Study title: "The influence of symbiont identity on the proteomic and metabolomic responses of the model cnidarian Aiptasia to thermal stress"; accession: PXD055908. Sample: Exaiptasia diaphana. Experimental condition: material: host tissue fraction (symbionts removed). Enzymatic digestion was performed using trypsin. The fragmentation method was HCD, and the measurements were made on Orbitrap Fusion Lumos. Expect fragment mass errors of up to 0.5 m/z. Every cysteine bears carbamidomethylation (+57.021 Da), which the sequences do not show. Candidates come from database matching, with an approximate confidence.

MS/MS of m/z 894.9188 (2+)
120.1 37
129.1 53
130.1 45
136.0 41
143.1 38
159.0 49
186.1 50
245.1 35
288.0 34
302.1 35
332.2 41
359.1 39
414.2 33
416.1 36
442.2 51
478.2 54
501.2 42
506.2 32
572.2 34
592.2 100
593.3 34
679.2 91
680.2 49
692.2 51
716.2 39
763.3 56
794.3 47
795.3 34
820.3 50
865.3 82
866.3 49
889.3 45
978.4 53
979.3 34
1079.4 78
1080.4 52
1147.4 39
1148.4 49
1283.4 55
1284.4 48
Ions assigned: {"332.2": "y3 +GQK", "592.2": "y5 +PY", "679.2": "y6 +S", "794.3": "y7 +D", "865.3": "y8 +A", "978.4": "y9 +I", "1079.4": "y10 +T", "1283.4": "y12 +GF", "716.2": "y13²⁺ +F", "302.1": "b3 +GPM(+15.99)", "359.1": "b4 +G", "506.2": "b5 +F", "692.2": "b7-H2O", "120.1": "F immonium", "136.0": "Y immonium", "593.3": "y5 M+1", "680.2": "y6 M+1", "866.3": "y8 M+1", "979.3": "y9 M+1", "1080.4": "y10 M+1", "1284.4": "y12 M+1"}
Interpretation: GPM(+15.99)GFGFTIADSPYGQK
ID confidence: 99%
Mods: oxidation on M3; Molecular formula: C81H117N19O25S; Precursor error: +2.3 ppm; Backbone bonds with an ion: 10 of 16; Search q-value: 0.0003; Organism: Exaiptasia diaphana; Observed mass: 1787.823 Da; Order not fixed by the main ion series: G1-M3, G6-F7, P13-Y14, G15-K17